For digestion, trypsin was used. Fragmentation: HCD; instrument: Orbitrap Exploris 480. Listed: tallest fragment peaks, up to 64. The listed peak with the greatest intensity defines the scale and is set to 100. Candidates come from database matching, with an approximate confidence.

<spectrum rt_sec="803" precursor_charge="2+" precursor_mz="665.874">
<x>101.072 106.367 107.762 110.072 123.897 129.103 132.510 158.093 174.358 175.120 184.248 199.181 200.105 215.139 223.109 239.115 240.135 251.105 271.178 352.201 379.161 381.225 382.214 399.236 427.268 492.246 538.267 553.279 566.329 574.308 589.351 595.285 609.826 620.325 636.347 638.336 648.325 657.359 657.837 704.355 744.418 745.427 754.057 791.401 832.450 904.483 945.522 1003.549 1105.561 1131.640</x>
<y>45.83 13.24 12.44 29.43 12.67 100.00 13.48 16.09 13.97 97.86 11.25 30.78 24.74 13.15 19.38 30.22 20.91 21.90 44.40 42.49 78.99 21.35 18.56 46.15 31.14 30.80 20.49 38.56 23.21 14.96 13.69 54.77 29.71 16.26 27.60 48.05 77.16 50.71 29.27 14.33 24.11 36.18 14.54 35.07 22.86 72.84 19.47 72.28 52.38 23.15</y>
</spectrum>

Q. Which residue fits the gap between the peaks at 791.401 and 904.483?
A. Peak-to-peak difference 113.082; matches leucine or isoleucine (L/I), residue mass 113.084.

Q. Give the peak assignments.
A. 175.120 is y1 +R | 704.355 is y6 | 791.401 is y7 +S | 904.483 is y8 +L | 1003.549 is y9 +V | 1131.640 is y10 +K | 566.329 is y10++ | 200.105 is b2 +AQ | 427.268 is b4 +KV | 158.093 is y1-NH3 | 657.359 is precursor-NH3++ | 101.072 is Q immonium

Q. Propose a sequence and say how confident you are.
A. AQKVLSDELTAR
Match confidence: 99%
Other possibilities: none found

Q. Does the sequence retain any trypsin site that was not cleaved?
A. 1, located after K3.

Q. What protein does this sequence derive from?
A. ATP synthase subunit alpha (atpA, A0A8S0W1Q7), residues 482 to 493.

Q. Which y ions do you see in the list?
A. y1, y6, y7, y8, y9 and y10.

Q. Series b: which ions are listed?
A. b2 and b4.